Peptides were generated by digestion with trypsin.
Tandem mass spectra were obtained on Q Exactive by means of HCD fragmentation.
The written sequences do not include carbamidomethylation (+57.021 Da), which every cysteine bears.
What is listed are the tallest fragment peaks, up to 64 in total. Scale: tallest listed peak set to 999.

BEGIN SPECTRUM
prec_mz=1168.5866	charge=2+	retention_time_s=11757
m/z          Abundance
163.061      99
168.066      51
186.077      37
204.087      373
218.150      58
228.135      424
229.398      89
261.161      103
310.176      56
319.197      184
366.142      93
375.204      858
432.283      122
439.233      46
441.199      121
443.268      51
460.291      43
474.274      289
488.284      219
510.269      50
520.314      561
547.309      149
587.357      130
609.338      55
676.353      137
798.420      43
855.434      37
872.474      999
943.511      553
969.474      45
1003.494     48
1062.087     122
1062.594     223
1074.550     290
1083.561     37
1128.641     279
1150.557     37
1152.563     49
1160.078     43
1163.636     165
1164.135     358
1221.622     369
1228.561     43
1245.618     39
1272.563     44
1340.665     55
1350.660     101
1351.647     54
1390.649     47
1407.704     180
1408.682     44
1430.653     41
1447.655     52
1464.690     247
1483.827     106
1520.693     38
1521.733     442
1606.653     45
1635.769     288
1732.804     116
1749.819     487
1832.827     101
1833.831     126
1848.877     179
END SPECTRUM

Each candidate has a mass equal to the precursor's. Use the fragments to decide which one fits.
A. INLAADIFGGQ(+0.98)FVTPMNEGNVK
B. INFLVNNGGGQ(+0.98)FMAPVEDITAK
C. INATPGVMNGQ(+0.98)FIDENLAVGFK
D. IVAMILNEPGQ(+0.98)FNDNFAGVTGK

B fits best.

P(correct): 0.99
Annotation:
| m/z | ion |
|---|---|
| 218.150 | y2 |
| 319.197 | y3 |
| 432.283 | y4 |
| 547.309 | y5 |
| 676.353 | y6 |
| 943.511 | y9 |
| 1074.550 | y10 |
| 1221.622 | y11 |
| 1350.660 | y12 |
| 1521.733 | y15 |
| 1635.769 | y16 |
| 1749.819 | y17 |
| 1848.877 | y18 |
| 228.135 | b2 |
| 375.204 | b3 |
| 488.284 | b4 |
| 587.357 | b5 |
| 1464.690 | b14 |
| 1390.649 | y13-NH3 |
| 1732.804 | y17-NH3 |
| 798.420 | b7-NH3 |
| 855.434 | b8-NH3 |
| 969.474 | b10-NH3 |
| 460.291 | a4 |
| 1160.078 | precursor-NH3++ |
| 261.161 | int(FL) |
| 441.199 | int(PVED) |
| 474.274 | int(NFLV) |